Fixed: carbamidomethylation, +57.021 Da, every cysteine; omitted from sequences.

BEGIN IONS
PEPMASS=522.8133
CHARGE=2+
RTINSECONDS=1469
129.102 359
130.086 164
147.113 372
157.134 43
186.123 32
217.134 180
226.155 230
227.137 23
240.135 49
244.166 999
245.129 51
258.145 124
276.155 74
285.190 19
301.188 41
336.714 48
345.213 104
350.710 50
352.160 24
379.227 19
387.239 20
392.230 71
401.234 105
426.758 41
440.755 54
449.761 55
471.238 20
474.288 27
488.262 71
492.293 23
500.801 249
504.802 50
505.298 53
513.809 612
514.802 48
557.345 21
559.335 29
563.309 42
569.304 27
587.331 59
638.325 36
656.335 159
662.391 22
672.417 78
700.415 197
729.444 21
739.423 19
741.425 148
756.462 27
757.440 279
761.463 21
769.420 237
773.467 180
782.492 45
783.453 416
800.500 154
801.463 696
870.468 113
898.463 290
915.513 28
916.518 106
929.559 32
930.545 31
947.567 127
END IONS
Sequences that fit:
1) PFSRVLTPK	99%
Calculated monoisotopic mass: 1043.6128 Da
Observed mass: 1043.612 Da
Annotated peaks: y2 (244.17) | b7 (801.46) | prec-H2O++ (513.81) | b7-H2O (783.45) | y1 (147.11) | y1-H2O (129.10) | y2-H2O (226.16) | b6 (700.42) | a2 (217.13) | a7 (773.47) | y1-NH3 (130.09) | y7 (800.50) | y8 (947.57) | b7++ (401.23) | y3 (345.21) | a6 (672.42) | b4 (488.26) | b7-H2O++ (392.23) | b5 (587.33) | b8++ (449.76) | b8-H2O++ (440.76) | b2 (245.13) | b6++ (350.71) | y7-H2O (782.49) | y8-H2O (929.56) | y8-NH3 (930.55) | a5 (559.34) | y8++ (474.29) | y2-NH3 (227.14) | b4-NH3 (471.24)

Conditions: The sample: run type: standard. Fragmented using HCD. The peptides are synthetic standards.